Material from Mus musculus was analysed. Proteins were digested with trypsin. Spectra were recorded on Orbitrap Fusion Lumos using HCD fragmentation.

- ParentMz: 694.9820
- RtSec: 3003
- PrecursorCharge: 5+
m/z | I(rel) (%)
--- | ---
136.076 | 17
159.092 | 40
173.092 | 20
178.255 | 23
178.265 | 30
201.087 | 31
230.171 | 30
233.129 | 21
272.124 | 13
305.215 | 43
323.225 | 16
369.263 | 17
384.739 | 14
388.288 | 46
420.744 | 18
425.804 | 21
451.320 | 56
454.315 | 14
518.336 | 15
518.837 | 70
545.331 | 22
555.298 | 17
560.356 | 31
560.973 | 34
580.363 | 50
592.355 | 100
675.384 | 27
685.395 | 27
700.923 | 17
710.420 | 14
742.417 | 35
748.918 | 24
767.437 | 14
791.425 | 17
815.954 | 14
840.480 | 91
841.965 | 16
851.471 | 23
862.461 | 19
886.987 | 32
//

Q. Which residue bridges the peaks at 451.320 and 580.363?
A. Gap: 129.043 | Match: glutamate (E) | Residue mass: 129.043

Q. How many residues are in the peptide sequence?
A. Its length is 19 residues.

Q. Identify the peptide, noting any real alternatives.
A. {"(+304.21)-K(+304.21)LGEM(+15.99)WNNTAADDK(+304.21)QPYEK(+304.21)": "confident, 99%"}

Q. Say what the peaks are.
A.
136.076: Y immonium
159.092: W immonium
173.092: int TA
305.215: tag ion
369.263: b1++
420.744: y4++
425.804: b2++
451.320: y1+
454.315: b3++
518.837: b4++
580.363: y2+
592.355: b5++
685.395: b6++
700.923: y6++
742.417: b7++
791.425: int DDK(+304.21)Q
815.954: y8++
840.480: y4+
851.471: y9++
886.987: y10++

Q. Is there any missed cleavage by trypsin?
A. Yes, 2; the enzyme did not cut after K1 and K14.